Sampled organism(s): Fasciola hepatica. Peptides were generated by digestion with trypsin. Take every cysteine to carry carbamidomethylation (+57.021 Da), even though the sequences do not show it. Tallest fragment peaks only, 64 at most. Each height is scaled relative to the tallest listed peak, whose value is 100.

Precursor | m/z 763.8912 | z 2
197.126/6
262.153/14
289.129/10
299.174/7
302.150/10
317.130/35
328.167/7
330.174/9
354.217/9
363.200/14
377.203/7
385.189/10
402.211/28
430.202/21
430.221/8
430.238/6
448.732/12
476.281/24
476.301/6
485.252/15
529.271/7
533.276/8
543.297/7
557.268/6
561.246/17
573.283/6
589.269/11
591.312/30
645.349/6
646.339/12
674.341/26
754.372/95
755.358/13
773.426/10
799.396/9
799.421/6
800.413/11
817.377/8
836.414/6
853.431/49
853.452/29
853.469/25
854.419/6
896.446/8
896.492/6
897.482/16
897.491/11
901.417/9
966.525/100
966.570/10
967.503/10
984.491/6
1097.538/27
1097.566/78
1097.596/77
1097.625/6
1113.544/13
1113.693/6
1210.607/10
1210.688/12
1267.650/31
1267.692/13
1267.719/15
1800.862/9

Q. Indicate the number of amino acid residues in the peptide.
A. 14 residues in total.

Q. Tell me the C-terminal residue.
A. R (arginine).

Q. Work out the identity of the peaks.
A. {"262.153": "y2", "363.200": "y3", "476.281": "y4", "591.312": "y5", "754.372": "y6", "853.431": "y7", "966.525": "y8", "1097.566": "y9", "1267.692": "y11", "317.130": "b4", "561.246": "b6", "674.341": "b7", "836.414": "y7-NH3", "646.339": "a7"}

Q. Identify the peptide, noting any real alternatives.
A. GAMGIMLVYDITSR [99%]